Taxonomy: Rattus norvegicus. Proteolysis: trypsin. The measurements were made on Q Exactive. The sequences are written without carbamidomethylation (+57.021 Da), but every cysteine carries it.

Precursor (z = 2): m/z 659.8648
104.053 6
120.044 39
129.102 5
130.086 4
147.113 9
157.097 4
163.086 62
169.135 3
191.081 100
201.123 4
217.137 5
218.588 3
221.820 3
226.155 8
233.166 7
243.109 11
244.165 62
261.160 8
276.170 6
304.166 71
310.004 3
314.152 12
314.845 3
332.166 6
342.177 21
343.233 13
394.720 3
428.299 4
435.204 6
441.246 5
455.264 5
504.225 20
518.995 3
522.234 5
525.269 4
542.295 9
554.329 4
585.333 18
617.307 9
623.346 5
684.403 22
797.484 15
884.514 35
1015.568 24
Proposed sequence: (+43.01)-FLMSLVNQVPK [0.90]
Modifications: carbamylation on the N-terminus | Elemental formula: C60H99N15O16S | Calculated monoisotopic mass: 1317.7115 Da | Precursor error: +2.7 ppm | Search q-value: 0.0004 | Protein: Eukaryotic translation initiation factor 3 subunit F (Eif3f, D4AC36) | Residues: 311-321 | Organism: Rattus norvegicus | Neutral mass: 1317.715 Da
Annotated peaks: {"y1": 147.11, "y2": 244.17, "y3": 343.23, "y5": 585.33, "y6": 684.40, "y7": 797.48, "y8": 884.51, "y9": 1015.57, "b1": 191.08, "b2": 304.17, "b3": 435.20, "b4": 522.23, "y1-H2O": 129.10, "y1-NH3": 130.09, "y2-H2O": 226.16, "b4-H2O": 504.23, "b5-H2O": 617.31, "a1": 163.09, "a2": 276.17, "int. SL": 201.12, "int. NQ": 243.11, "int. VNQ": 342.18, "int. VNQV": 441.25, "M immonium": 104.05}